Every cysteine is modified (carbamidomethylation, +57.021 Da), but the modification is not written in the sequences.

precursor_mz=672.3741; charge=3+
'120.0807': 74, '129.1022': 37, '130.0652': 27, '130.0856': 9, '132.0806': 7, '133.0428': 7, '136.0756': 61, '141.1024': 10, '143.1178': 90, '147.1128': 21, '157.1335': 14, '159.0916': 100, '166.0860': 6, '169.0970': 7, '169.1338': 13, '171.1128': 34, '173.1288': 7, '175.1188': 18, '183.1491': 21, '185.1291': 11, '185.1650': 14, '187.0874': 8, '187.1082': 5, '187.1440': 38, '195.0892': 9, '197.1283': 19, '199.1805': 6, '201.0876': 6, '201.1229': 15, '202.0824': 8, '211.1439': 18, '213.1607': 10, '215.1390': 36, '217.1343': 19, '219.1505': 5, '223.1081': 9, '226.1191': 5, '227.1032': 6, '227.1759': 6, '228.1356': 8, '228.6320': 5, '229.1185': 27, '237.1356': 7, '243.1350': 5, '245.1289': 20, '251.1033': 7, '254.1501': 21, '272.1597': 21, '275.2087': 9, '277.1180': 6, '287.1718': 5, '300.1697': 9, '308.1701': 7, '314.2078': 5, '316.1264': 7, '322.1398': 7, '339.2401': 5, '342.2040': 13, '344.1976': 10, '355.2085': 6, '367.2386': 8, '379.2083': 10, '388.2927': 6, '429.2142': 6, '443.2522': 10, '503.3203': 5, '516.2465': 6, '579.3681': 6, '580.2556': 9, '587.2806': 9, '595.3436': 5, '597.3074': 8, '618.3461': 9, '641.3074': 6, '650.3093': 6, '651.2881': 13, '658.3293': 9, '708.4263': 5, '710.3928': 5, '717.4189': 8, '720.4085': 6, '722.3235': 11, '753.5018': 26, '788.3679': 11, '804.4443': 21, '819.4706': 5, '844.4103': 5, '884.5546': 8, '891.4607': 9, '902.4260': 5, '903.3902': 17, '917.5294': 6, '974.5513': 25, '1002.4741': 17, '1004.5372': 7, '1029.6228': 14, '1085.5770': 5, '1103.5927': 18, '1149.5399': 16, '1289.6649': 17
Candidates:
1) GLTLVEIWEGLSVDDIKK, probability 99%
PTMs: none | Calculated monoisotopic mass: 2014.0987 Da | Bonds covered: 13 of 17 | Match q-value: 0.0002 | Protein match: Succinyl-CoA:3-ketoacid-coenzyme A transferase (OXCT1, Q5F3M8) | Species: Gallus gallus | Order not fixed by the main ion series: G1-L2, L4-I7
Peak identities: 129.1022 is y1-H2O | 130.0856 is y1-NH3 | 143.1178 is a2 | 147.1128 is y1 | 159.0916 is imm(W) | 171.1128 is b2 | 254.1501 is b3-H2O | 272.1597 is b3 | 275.2087 is y2 | 314.2078 is internal TLV | 342.2040 is internal LVE | 367.2386 is b4-H2O | 388.2927 is y3 | 429.2142 is internal EIW | 443.2522 is internal TLVE | 503.3203 is y4 | 595.3436 is b6-H2O | 618.3461 is y5 | 708.4263 is b7-H2O | 717.4189 is y6 | 804.4443 is y7 | 917.5294 is y8 | 974.5513 is y9 | 1085.5770 is y10-H2O | 1103.5927 is y10 | 1289.6649 is y11

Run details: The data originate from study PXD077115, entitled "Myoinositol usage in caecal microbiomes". Sample from Gallus gallus. Culture cell pellets washed in PBS, lysed in SDS buffer, SDS-PAGE with in-gel trypsin digestion, C18 stage-tip cleanup; label-free LC-MS/MS on Orbitrap; protein-SIP analysis with Sipros4. Sample conditions: material: enrichment culture cell pellet from caecal digesta; treatment: 13C-labelled myo-inositol, 1 mM; dose: 1 mM; time: 8 hour incubation; medium: anaerobic minimal medium, 39 °C. Proteins were digested with trypsin. Acquisition: HCD on Q Exactive HF.